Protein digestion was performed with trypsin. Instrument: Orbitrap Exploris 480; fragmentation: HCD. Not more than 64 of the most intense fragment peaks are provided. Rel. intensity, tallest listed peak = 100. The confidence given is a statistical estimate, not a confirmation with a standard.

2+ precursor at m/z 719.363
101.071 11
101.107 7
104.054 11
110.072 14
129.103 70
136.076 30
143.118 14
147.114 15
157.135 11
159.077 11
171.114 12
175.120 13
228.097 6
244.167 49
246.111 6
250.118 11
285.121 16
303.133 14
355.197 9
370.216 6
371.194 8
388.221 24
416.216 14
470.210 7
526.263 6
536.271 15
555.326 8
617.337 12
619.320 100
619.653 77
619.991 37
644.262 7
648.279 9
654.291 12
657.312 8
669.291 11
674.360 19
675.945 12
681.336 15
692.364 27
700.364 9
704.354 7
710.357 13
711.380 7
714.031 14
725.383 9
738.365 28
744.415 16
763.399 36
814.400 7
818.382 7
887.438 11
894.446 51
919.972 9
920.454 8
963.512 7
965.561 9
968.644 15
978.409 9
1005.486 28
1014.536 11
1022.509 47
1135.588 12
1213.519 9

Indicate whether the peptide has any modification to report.
No, none to report.

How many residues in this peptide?
It contains 14 residues.

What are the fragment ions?
y1+ 147.11
y2+ 244.17
y4+ 536.27
y6+ 692.36
y7+ 763.40
y8+ 894.45
y9+ 1022.51
y10+ 1135.59
b2+ 159.08
b3+ 246.11
b4+ 303.13
b5+ 416.22
y1-H2O+ 129.10
y3-H2O+ 355.20
y5-H2O+ 617.34
y6-H2O+ 674.36
y9-NH3+ 1005.49
b3-H2O+ 228.10
b4-H2O+ 285.12
b6-H2O+ 526.26
b7-H2O+ 657.31
a5+ 388.22
parent-H2O++ 710.36
imm. Q 101.07
imm. K 101.11
imm. M 104.05
imm. Y 136.08

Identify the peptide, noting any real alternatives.
TGSGIQMAGVYEPK
P(correct): 0.99

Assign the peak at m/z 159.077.
The signal at m/z 159.077 is annotated b2+: the first 2 residues (TG), charge 1+.

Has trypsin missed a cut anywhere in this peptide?
Count: 0.

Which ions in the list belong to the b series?
b2, b3, b4 and b5.

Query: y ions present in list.
y1, y2, y4, y6, y7, y8, y9 and y10.